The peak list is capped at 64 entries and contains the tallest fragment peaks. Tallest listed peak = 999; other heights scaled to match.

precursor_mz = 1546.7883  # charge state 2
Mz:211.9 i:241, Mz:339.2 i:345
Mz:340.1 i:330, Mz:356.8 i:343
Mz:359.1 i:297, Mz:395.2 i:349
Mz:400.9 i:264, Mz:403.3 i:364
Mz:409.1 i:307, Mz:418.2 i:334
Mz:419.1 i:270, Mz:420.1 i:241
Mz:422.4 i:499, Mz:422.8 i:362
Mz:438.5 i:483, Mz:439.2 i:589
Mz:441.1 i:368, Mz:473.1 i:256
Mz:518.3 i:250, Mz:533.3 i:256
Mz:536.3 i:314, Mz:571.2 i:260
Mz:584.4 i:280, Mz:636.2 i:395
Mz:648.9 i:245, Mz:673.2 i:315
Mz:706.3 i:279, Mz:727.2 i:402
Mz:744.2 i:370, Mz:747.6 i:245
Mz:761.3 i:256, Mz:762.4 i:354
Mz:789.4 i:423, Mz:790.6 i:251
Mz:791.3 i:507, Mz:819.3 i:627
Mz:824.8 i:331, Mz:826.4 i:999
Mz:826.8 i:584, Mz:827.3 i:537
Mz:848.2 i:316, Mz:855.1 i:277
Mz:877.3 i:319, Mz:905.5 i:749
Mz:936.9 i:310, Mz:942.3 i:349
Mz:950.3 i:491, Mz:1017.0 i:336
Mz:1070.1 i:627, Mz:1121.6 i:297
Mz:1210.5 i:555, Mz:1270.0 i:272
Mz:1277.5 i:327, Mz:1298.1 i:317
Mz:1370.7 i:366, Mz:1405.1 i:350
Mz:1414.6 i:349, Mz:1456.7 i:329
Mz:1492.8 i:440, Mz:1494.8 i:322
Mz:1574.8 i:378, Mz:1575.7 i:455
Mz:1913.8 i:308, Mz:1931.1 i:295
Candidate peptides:
#1 YAALC[Carbamidomethyl]QEGGLVPIVEPEVLIDGNHTLER (60%)
#2 something else (40%)
Peak assignments: y4 (518.3), b7-NH3 (819.3), y7 (826.4), b9 (950.3), y13 (1492.8), y17 (1931.1)

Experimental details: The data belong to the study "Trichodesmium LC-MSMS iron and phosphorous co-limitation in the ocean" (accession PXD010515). Derived from Trichodesmium erythraeum IMS101. Experimental condition: strain: IMS101. Digestion was done with trypsin. Instrument = Orbitrap Fusion. MS2 resolution: low (0.5 m/z tolerance).